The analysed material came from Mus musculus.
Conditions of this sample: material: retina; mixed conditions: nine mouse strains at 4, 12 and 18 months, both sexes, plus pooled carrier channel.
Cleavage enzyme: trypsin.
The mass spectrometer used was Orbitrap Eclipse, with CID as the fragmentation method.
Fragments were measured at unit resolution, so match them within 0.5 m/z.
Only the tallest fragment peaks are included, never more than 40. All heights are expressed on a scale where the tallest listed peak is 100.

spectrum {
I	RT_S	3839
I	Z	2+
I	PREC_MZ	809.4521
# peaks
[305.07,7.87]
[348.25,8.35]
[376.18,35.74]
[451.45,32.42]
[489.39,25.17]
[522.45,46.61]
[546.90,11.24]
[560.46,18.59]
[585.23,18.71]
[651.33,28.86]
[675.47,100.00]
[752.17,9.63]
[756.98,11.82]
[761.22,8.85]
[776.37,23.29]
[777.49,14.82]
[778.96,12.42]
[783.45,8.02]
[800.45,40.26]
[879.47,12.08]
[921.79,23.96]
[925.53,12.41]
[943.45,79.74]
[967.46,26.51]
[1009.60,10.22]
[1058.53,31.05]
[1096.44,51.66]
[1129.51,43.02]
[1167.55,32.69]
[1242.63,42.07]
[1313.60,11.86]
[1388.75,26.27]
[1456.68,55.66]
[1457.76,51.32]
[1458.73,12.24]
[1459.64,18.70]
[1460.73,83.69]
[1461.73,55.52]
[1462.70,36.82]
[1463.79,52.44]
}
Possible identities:
1) [TMTpro]-ALADEYEAK[TMTpro]: 0.99
Mods: a TMTpro tag on the N-terminus and a TMTpro tag on K9
Chemical formula: C60[13C]14H118N12[15N]4O23
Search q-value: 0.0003
Ions assigned: a1 (348.25), b1 (376.18), y1 (451.45), b2 (489.39), y2 (522.45), b3 (560.46), y3 (651.33), b4 (675.47), a5 (776.37), precursor-H2O++ (800.45), y5-H2O (925.53), y5 (943.45), b6 (967.46), y6 (1058.53), b7 (1096.44), y7 (1129.51), b8 (1167.55), y8 (1242.63)